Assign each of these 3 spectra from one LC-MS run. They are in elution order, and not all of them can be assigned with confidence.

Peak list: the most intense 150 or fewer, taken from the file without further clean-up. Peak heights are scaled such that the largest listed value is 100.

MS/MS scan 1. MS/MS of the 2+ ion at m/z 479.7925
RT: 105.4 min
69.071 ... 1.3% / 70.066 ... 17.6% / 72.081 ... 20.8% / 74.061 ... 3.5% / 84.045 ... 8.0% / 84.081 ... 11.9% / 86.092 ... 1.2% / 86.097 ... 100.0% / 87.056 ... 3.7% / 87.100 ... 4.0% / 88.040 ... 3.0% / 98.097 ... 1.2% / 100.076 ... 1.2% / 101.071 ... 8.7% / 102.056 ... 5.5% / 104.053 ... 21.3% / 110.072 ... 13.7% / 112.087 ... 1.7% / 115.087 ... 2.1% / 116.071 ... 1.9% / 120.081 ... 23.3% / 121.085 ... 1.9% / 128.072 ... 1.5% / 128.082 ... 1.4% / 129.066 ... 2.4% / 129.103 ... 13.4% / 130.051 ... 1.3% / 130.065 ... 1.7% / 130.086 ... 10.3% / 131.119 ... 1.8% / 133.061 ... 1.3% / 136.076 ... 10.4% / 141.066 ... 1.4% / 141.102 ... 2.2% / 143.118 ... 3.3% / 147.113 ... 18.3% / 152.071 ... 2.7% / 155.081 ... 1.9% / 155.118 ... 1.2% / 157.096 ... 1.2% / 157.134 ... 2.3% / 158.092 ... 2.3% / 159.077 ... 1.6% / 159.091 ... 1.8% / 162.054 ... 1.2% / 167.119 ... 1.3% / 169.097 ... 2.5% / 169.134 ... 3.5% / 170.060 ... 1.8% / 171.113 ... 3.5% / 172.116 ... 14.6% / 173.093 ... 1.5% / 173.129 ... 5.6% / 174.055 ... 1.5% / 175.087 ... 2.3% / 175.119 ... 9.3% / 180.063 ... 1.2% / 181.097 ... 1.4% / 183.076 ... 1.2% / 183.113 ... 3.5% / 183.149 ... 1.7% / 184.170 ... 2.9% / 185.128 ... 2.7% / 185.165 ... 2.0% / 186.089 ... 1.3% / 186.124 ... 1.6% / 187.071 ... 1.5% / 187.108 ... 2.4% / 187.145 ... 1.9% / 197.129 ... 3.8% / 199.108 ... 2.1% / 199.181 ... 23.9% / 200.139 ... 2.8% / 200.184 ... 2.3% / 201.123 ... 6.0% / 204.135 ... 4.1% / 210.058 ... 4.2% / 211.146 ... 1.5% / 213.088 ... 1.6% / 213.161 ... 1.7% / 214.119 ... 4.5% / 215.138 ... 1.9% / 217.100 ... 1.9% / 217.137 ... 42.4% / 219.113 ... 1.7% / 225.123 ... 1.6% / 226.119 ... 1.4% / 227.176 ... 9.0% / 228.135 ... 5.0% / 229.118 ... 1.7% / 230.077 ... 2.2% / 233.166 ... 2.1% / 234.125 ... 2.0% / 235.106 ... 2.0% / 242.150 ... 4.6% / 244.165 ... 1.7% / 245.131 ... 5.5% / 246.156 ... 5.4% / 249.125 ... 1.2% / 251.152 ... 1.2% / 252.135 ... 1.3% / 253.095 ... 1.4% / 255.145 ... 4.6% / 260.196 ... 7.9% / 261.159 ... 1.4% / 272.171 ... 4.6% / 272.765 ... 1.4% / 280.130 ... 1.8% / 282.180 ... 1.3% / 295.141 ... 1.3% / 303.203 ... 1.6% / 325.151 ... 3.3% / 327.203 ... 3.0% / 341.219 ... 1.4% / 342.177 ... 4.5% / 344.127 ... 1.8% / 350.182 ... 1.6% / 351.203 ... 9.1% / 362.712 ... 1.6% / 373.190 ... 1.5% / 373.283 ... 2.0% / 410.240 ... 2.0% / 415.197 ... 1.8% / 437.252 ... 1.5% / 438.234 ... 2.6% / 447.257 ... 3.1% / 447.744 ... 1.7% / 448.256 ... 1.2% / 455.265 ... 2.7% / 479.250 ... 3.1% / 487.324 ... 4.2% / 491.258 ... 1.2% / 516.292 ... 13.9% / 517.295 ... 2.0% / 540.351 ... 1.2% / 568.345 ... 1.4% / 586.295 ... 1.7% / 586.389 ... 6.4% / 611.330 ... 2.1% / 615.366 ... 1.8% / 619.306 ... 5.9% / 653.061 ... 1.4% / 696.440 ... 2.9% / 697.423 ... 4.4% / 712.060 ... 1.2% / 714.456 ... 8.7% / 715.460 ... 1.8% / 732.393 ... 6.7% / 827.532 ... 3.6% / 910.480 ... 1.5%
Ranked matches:
1. MLQVNILK 0.95
Chemical formula: C43H79N11O11S
Order taken from the database: none
What each peak is: 86.097 imm L/I, 217.137 a2, 199.181 IL-CO internal, 104.053 imm M, 72.081 imm V, 147.113 y1, 129.103 y1-H2O, 84.081 imm K-NH3, 130.086 y1-NH3, 227.176 IL internal, 101.071 imm Q, 714.456 y6, 84.045 imm Q-NH3, 260.196 y2, 586.389 y5, 245.131 b2, 228.135 QV internal, 242.150 LQ internal, 214.119 VN internal, 342.177 QVN internal, 697.423 y6-NH3, 487.324 y4, 87.100 imm L/I+i, 87.056 imm N, 827.532 y7, 327.203 VNI internal, 200.139 QV-CO internal, 200.184 IL-CO internal+i, 373.283 y3, 715.460 y6+i, 244.165 y4^2, 586.295 b5, 186.124 VN-CO internal, 373.190 b3, 341.219 LQV internal

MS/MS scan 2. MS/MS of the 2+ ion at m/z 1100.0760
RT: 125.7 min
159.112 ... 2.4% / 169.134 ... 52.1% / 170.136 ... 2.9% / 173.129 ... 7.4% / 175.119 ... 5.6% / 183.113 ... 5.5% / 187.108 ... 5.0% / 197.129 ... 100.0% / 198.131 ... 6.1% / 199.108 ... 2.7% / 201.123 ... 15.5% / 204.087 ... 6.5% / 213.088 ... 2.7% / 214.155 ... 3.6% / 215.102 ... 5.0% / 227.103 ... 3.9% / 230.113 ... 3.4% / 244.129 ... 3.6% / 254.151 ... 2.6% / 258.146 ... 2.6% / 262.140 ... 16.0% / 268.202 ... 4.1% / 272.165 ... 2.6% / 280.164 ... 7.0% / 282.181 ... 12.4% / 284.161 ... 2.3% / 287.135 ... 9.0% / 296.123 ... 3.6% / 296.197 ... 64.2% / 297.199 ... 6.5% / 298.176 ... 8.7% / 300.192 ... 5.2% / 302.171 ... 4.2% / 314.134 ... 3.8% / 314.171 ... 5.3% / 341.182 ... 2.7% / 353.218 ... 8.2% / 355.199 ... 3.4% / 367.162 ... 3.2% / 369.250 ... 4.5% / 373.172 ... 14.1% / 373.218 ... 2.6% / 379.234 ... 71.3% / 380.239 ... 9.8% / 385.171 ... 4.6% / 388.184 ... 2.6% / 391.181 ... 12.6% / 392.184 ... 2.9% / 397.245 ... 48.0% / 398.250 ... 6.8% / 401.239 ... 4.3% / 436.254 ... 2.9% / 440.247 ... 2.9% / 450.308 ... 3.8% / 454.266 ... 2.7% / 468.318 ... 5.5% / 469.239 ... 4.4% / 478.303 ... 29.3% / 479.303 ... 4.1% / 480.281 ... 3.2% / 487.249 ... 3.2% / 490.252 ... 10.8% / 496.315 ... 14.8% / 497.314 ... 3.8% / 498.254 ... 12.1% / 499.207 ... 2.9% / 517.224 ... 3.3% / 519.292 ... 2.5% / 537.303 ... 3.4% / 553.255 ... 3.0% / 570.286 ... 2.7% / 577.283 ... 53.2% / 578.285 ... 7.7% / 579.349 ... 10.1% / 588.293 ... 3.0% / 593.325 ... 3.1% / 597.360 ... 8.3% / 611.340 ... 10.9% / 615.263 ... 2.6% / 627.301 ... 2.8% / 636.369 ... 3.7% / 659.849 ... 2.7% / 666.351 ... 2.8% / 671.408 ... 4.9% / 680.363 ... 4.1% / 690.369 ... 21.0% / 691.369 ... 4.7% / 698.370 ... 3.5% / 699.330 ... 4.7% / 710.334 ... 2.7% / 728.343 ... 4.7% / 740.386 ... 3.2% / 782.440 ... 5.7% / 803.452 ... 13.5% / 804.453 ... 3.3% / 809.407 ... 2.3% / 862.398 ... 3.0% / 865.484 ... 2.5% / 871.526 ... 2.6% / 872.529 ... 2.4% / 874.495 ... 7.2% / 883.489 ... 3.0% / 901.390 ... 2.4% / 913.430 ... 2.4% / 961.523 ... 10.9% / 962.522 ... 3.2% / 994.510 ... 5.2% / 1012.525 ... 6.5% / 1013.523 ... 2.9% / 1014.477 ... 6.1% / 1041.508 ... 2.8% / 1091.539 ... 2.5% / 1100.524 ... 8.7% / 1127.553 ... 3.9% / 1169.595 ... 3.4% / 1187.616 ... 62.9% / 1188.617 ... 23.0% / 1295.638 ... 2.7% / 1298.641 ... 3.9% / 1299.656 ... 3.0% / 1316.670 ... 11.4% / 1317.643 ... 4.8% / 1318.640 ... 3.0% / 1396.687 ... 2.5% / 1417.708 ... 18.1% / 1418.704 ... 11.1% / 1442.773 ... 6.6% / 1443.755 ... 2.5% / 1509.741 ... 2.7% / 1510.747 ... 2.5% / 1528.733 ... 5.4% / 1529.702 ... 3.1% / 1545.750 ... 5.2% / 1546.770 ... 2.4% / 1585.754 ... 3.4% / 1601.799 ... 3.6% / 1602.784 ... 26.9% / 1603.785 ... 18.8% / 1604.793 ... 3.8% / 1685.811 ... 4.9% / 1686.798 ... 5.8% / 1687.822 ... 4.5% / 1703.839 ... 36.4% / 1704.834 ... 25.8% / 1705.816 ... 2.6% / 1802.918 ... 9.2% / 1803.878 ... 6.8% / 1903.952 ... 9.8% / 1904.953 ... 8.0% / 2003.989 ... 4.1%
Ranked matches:
1. PVVTVTGQTEPESALISVEDK 0.99
Chemical formula: C95H159N23O36
Order taken from the database: P1-V2, P11-E12, D20-K21
What each peak is: 197.129 b2, 379.234 b4-H2O, 296.197 b3, 1187.616 y11, 577.283 y5, 169.134 a2, 397.245 b4, 1703.839 y16, 478.303 b5-H2O, 1602.784 y15, 1704.834 y16+i, 1188.617 y11+i, 690.369 y6, 1603.785 y15+i, 1417.708 y13, 262.140 y2, 201.123 VT internal, 496.315 b5, 373.172 y3-H2O, 803.452 y7, 391.181 y3, 282.181 VVT-H2O internal, 498.254 PESAL internal, 1316.670 y12, 1418.704 y13+i, 961.523 y9, 611.340 PESALI internal, 490.252 y4, 579.349 b6-H2O, 380.239 b4-H2O+i, 1903.952 y18, 1802.918 y17, 287.135 TGQ internal, 597.360 b6, 1904.953 y18+i, 578.285 y5+i, 173.129 VT-CO internal, 874.495 y8, 398.250 b4+i, 1012.525 b10, 297.199 b3+i, 198.131 b2+i, 1686.798 y16-NH3, 782.440 b8, 183.113 VT-H2O internal, 468.318 a5, 1528.733 y14-NH3, 1545.750 y14, 300.192 VVT internal, 187.108 SV internal, 1685.811 y16-H2O, 691.369 y6+i, 385.171 PESA internal, 369.250 a4, 401.239 VTVT internal, 302.171 TVT internal, 479.303 b5-H2O+i, 268.202 a3, 227.103 EP internal, 1298.641 y12-H2O, 1604.793 y15+2i, 497.314 b5+i, 314.134 PES internal, 636.369 b7-H2O, 296.123 PES-H2O internal, 244.129 y2-H2O, 1585.754 y15-NH3, 230.113 QT internal, 1169.595 y11-H2O, 804.453 y7+i, 962.522 y9+i, 883.489 b9, 170.136 a2+i, 392.184 y3+i, 1013.523 b10+i, 199.108 EP-CO internal, 258.146 VTG internal, 388.184 TGQT internal, 865.484 b9-H2O, 1396.687 b14, 159.112 SV-CO internal, 284.161 TVT-H2O internal

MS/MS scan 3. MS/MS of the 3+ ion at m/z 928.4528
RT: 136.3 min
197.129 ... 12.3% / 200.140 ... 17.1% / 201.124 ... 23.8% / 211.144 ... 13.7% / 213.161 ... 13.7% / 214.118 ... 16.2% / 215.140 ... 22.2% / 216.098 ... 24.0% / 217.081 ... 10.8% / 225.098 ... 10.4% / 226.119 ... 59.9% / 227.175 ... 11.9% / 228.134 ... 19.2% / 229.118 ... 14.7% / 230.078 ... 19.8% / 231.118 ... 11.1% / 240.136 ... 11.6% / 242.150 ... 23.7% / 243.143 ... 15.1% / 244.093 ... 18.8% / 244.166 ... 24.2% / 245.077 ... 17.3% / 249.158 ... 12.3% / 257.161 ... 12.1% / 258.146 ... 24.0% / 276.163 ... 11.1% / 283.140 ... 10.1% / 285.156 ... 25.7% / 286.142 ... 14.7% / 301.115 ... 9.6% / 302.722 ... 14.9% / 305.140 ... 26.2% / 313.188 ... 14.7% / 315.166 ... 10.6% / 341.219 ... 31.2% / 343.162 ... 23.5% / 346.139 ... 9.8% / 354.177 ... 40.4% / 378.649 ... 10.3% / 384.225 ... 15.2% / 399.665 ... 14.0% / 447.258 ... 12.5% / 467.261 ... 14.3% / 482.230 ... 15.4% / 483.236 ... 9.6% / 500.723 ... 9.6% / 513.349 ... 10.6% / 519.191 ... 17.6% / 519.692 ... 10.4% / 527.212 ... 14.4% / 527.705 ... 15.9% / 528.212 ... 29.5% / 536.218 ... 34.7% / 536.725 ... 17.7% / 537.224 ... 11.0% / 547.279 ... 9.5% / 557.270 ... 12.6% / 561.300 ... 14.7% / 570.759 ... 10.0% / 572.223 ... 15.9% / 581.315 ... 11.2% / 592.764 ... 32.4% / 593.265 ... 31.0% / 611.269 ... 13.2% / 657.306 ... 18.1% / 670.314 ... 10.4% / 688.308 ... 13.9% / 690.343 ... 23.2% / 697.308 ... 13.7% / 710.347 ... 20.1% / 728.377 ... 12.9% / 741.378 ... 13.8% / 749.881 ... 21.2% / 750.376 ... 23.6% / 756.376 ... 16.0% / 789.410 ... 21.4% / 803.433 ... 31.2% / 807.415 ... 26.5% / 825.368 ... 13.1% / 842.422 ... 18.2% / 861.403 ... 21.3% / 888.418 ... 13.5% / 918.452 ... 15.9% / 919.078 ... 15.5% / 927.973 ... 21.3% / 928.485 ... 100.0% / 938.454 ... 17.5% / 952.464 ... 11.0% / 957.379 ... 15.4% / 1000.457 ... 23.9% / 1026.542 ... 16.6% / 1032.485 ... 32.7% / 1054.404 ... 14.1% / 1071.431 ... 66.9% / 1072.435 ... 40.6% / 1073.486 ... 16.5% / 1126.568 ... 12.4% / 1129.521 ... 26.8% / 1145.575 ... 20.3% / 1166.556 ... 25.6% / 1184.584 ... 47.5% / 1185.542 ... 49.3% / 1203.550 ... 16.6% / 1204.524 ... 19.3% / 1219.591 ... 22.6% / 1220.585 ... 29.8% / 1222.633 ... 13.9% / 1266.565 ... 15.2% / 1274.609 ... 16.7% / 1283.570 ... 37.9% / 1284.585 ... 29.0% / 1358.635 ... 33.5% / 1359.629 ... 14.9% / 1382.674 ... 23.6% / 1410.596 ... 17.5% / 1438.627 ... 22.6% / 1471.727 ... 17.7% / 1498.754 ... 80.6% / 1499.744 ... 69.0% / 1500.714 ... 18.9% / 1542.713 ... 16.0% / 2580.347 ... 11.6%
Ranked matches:
1. HSMLNNFNNIVPQQLNEVENTAQK as its M+1 isotope 0.40
2. HSMLNNFNNIVPQQ(deam)LNEVENTAQK 0.15
3. HSMLNNFNN(deam)IVPQQLNEVENTAQK 0.15
4. HSMLNNFN(deam)NIVPQQLNEVENTAQK 0.10
What each peak is (top candidate): 1498.754 y13, 1185.542 b10, 1032.485 y9, 528.212 b9-NH3^2, 258.146 y2-NH3, 750.376 y13^2+i, 690.343 y6, 789.410 y7, 749.881 y13^2, 1145.575 y10, 918.452 y8, 561.300 y5, 741.378 y13-NH3^2, 697.308 b6, 447.258 y4, 257.161 y2-H2O, 225.098 b2

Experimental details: The study's record names Caenorhabditis elegans and Homo sapiens. The sample was digested using trypsin. Fragment spectra were generated by HCD and measured on Q Exactive HF.